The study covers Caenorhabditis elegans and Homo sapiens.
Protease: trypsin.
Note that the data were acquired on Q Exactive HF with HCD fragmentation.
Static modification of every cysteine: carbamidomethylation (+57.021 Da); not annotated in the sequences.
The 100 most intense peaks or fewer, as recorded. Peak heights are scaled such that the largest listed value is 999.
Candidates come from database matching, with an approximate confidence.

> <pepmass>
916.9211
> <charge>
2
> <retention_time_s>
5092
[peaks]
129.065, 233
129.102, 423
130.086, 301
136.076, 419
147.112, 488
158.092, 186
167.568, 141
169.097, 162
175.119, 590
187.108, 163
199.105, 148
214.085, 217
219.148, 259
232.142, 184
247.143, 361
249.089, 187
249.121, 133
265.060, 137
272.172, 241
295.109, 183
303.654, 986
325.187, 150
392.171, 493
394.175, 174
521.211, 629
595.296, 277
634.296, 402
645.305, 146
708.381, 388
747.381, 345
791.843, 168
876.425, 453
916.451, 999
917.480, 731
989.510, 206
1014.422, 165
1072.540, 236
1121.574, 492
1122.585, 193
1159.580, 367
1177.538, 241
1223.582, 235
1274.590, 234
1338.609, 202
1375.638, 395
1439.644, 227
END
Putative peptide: VFM[+15.9949]TDSM[+15.9949]LELLECGR
Confidence in the match: 90%
Mass error: +6.7 ppm; Source protein: Unconventional myosin-XIX (MYO19, Q96H55); Position in protein: 743-757; Species: Homo sapiens
Peak assignments: 175.119 -> y1, 232.142 -> y2, 392.171 -> y3, 521.211 -> y4, 634.296 -> y5, 747.381 -> y6, 876.425 -> y7, 989.510 -> y8, 1223.582 -> y10, 1338.609 -> y11, 1439.644 -> y12, 247.143 -> b2, 394.175 -> b3, 158.092 -> y1-NH3, 1072.540 -> y9-CH4SO, 1159.580 -> y10-CH4SO, 219.148 -> a2